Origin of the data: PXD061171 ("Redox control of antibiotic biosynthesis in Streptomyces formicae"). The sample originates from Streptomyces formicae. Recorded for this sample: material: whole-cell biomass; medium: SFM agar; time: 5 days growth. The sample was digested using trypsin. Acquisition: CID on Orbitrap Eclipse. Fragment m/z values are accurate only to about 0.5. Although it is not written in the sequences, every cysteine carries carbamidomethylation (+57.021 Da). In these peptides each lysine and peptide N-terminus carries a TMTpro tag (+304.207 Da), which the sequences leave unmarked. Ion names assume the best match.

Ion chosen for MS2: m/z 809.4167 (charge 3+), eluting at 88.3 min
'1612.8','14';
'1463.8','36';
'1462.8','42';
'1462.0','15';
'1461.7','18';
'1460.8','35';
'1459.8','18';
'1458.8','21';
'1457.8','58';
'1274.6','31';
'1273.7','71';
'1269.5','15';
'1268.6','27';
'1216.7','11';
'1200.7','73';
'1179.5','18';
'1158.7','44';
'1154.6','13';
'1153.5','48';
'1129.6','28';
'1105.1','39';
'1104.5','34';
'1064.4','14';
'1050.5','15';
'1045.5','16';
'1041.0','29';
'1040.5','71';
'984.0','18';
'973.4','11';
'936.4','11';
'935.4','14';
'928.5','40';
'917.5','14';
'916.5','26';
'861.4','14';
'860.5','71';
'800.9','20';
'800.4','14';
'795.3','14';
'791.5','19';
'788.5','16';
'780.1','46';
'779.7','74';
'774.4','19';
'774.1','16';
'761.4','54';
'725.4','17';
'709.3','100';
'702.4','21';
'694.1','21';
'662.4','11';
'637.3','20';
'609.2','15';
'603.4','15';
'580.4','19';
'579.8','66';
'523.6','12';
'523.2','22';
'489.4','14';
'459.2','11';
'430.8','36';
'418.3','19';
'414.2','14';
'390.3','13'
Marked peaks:
m/z 928.5: y8
m/z 1153.5: y10 +PQ
m/z 1268.6: y11 +D
m/z 418.3: b1 +L
m/z 662.4: b3 +ED
m/z 761.4: b4 +V
m/z 860.5: b5 +V
m/z 430.8: b5^2
m/z 459.2: b6^2 +G
m/z 1045.5: b7 +Q
m/z 1158.7: b8 +L
m/z 579.8: b8^2
m/z 1273.7: b9 +D
m/z 637.3: b9^2
m/z 1612.8: b12 +PQN
m/z 984.0: b15^2 +PEQ
m/z 1040.5: b16^2 +L
m/z 1104.5: b17^2 +Q
m/z 390.3: a1
m/z 861.4: b5 isotope
m/z 1154.6: y10 isotope
m/z 1269.5: y11 isotope
m/z 1274.6: b9 isotope
Sequence: LEDVVGQLDPQNPEQLQEA
How sure: very high
Alternatives: n/a
Precursor mass error: -0.6 ppm
Source protein: Collagen alpha 1(I) chain (KY5_5320c, A0A291QFK4)
Protein's organism: Streptomyces formicae
Observed mass: 2425.228 Da